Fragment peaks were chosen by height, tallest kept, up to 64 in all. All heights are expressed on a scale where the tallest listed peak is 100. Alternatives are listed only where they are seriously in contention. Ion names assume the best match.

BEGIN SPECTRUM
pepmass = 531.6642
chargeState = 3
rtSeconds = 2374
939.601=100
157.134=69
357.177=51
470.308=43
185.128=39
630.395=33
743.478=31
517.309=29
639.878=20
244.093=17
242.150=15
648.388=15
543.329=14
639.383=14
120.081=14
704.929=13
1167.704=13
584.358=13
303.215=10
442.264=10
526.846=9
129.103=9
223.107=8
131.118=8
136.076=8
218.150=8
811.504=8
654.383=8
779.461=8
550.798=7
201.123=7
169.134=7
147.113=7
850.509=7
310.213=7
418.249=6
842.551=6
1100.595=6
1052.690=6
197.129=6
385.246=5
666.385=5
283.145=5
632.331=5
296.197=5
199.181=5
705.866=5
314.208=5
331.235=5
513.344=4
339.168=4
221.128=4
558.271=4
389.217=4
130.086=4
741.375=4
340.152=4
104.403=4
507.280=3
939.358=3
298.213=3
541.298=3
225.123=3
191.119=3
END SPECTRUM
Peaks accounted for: [(147.113, "y1 +K"), (303.215, "y2 +R"), (517.309, "y4 +VD"), (630.395, "y5 +I"), (743.478, "y6 +L"), (842.551, "y7 +V"), (939.601, "y8 +P"), (470.308, "y8^2+"), (1052.690, "y9 +I"), (526.846, "y9^2+"), (1167.704, "y10 +D"), (584.358, "y10^2+"), (648.388, "y11^2+ +Q"), (704.929, "y12^2+ +L"), (185.128, "b2 +AL"), (298.213, "b3 +L"), (541.298, "b5 +QD"), (654.383, "b6 +I"), (850.509, "b8 +PV"), (129.103, "y1-18"), (130.086, "y1-17"), (639.383, "y11-18^2+"), (639.878, "y11-17^2+"), (157.134, "a2"), (169.134, "int PV-28"), (197.129, "int PV"), (242.150, "int LQ"), (244.093, "int QD"), (310.213, "int IPV"), (357.177, "int LQD")]
Best hit: ALLQDIPVLIVDRK
Confidence: secure, 99%
Modifications: none
Protein match: histidine kinase (Celly_2465, F0RI01)
Location: 110-123
Organism: Cellulophaga lytica
Precursor neutral mass: 1591.971 Da

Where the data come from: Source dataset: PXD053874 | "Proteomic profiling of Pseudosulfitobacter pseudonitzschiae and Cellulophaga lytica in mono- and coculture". Organisms in this study: Cellulophaga lytica and Pseudosulfitobacter pseudonitzschiae. Proteins were digested with trypsin. The fragmentation method was HCD, and the measurements were made on Orbitrap Exploris 480.